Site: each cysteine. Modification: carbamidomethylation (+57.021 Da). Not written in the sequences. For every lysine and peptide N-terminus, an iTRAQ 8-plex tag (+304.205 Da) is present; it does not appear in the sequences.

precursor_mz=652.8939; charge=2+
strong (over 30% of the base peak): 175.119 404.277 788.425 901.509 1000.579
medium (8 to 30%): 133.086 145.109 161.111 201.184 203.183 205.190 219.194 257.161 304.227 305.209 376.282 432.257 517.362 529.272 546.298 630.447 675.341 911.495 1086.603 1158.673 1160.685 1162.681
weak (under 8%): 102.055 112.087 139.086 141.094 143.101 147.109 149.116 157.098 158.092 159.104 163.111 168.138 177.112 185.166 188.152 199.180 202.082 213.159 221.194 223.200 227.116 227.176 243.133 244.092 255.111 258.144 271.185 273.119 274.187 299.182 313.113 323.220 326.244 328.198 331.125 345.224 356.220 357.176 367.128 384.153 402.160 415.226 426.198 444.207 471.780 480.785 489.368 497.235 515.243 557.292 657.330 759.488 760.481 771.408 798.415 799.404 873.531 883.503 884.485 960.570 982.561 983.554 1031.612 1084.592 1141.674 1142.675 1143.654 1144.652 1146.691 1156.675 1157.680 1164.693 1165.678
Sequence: VILENSAVR
Assignment confidence: 99%
PTMs: only the fixed ones
Chemical formula: C50[13C]7H101N16[15N]O17
Mass error: -2.6 ppm
Bonds covered: 8 of 8
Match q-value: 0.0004
Source protein: Gamma-coat protein (PTTT1_LOCUS44945, A0A8J9T4H5)
Residues: 507-515
Organism: Phaeodactylum tricornutum
Precursor neutral mass: 1303.773 Da
Peaks accounted for:
102.055 → Imm-E
112.087 → Imm-R-NH3
158.092 → y1-NH3+
175.119 → y1+
199.180 → internal IL-CO
202.082 → internal NS
227.176 → internal IL
243.133 → internal LE
244.092 → internal EN
257.161 → y2-NH3+
258.144 → internal SAV
273.119 → internal NSA
274.187 → y2+
313.113 → internal ENS-H2O
328.198 → y3-NH3+
331.125 → internal ENS
345.224 → y3+
356.220 → internal ILE
357.176 → internal LEN
376.282 → a1+
402.160 → internal ENSA
404.277 → b1+
415.226 → y4-NH3+
432.257 → y4+
444.207 → internal LENS
489.368 → a2+
517.362 → b2+
529.272 → y5-NH3+
546.298 → y5+
630.447 → b3+
657.330 → y6-H2O+
675.341 → y6+
759.488 → b4+
771.408 → y7-NH3+
788.425 → y7+
873.531 → b5+
883.503 → y8-H2O+
884.485 → y8-NH3+
901.509 → y8+
960.570 → b6+
1031.612 → b7+

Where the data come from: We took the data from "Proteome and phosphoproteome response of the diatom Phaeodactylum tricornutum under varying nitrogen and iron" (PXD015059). This one is from Phaeodactylum tricornutum. Recorded for this sample: material: cells. The proteins had been digested by trypsin. Note that the instrument was LTQ Orbitrap Velos.